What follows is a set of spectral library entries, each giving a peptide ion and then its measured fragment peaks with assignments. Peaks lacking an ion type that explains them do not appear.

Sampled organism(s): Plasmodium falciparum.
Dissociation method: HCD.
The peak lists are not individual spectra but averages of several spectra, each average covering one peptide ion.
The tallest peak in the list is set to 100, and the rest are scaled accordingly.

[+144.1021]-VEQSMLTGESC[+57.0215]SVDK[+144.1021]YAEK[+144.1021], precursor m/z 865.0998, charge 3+
145.108 11 whole tag
244.176 7 b1
291.215 66 y1
373.220 13 b2
402.247 10 y2-H2O
420.257 17 y2
463.781 100 y5 2+
491.297 28 y3
501.278 52 b3
521.293 11 y6 2+
570.298 29 b4-H2O
570.828 13 y7 2+
588.310 37 b4
614.345 14 y8 2+
654.355 36 y4
701.342 33 b5-H2O
719.349 18 b5
737.875 15 y10 2+
802.396 9 y11 2+
830.907 19 y12 2+
832.430 25 b6
859.097 20 precursor-H2O 3+
881.429 27 y13 2+
926.556 13 y5
937.973 16 y14 2+
1003.495 9 y15 2+
1041.574 8 y6
1047.010 8 y16 2+
Est. probability: 99%

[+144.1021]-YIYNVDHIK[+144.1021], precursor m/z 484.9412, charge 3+
136.076 20 imm. Y
145.109 25 whole tag
223.156 5 HI-CO internal
251.150 5 HI internal
253.093 5 DH internal
274.188 6 y1-NH3
280.178 4 a1
291.215 100 y1
308.173 9 b1
404.299 76 y2
421.257 10 b2
478.938 13 precursor-H2O 3+
516.786 5 y7 2+
525.263 6 b7 2+
541.358 29 y3
556.325 10 a3
584.319 17 b3
638.376 4 y4-H2O
656.386 13 y4
670.368 4 a4
698.364 30 b4
797.432 5 b5
912.459 12 b6
Est. probability: 99%